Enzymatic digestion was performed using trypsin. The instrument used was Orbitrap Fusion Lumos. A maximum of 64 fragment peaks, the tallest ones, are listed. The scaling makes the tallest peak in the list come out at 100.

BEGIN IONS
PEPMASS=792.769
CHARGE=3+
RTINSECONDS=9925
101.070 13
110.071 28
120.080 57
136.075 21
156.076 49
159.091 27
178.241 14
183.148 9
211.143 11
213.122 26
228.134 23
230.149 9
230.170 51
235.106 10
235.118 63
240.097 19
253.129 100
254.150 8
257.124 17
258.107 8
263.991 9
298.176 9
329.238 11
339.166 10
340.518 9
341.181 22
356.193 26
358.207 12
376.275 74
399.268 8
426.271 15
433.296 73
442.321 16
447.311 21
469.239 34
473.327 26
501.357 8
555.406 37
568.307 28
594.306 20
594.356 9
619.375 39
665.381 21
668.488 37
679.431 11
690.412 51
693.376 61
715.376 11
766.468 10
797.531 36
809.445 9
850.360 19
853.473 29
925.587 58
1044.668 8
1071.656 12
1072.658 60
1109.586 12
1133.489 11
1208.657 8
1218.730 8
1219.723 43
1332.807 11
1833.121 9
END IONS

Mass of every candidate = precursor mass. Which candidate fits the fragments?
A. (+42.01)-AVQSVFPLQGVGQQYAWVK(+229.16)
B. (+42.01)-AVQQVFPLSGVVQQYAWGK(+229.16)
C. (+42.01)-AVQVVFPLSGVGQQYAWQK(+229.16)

B. Matches among the b and y ions: 4 for A, 12 for B and 4 for C.

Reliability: 0.99
Labelled peaks: 101.070: imm. Q; 120.080: imm. F; 136.075: imm. Y; 159.091: imm. W; 213.122: b2; 230.170: intact tag; 298.176: PLS internal; 341.181: b3; 356.193: VQQ internal; 358.207: FPL internal; 376.275: y1; 433.296: y2; 469.239: b4; 568.307: b5; 619.375: y3; 690.412: y4; 715.376: b6; 853.473: y5; 1109.586: y7; 1208.657: y8